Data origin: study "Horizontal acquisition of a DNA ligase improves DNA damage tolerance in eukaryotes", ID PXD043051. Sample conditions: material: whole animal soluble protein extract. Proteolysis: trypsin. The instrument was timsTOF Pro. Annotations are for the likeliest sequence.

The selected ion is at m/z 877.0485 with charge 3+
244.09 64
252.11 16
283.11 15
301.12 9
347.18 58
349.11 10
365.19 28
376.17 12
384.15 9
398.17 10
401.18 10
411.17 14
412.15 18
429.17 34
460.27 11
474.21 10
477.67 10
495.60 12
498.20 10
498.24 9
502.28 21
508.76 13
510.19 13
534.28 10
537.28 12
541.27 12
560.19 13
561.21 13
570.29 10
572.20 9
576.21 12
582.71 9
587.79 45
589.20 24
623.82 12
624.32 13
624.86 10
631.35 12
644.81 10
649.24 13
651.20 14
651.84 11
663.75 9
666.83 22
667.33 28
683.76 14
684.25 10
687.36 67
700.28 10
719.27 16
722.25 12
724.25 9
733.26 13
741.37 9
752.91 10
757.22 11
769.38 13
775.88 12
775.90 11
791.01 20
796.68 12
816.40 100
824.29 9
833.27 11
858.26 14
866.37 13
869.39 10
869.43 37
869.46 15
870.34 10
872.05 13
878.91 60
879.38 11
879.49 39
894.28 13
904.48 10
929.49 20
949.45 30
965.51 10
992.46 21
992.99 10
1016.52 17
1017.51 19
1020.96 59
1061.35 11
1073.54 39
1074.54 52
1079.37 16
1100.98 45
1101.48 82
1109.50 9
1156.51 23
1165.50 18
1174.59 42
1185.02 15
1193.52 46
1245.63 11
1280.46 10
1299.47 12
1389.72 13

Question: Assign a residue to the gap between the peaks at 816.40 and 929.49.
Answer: The match is leucine or isoleucine (L/I): gap 113.09, residue mass 113.08.

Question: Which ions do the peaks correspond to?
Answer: 244.09 (b2) | 283.11 (b3-H2O) | 401.18 (a4) | 411.17 (b4-H2O) | 412.15 (b4-NH3) | 429.17 (b4) | 502.28 (y4) | 508.76 (y9^2) | 561.21 (a5) | 587.79 (y11^2) | 589.20 (b5) | 666.83 (y13^2) | 687.36 (y6) | 733.26 (b7) | 775.88 (y15^2) | 816.40 (y7) | 929.49 (y8) | 992.46 (y18^2) | 1016.52 (y9) | 1020.96 (y19^2) | 1061.35 (b9-H2O) | 1073.54 (y10) | 1074.54 (y10 iso1) | 1079.37 (b9) | 1100.98 (y20^2) | 1101.48 (y20^2 iso1) | 1156.51 (y21-NH3^2) | 1174.59 (y11) | 1185.02 (y22-NH3^2) | 1193.52 (y22^2) | 1245.63 (y12) | 1280.46 (b11-NH3)

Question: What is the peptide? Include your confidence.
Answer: DQGQC(cam)GSC(cam)WAFSATGSLEGQHFAK
Probability correct: 0.99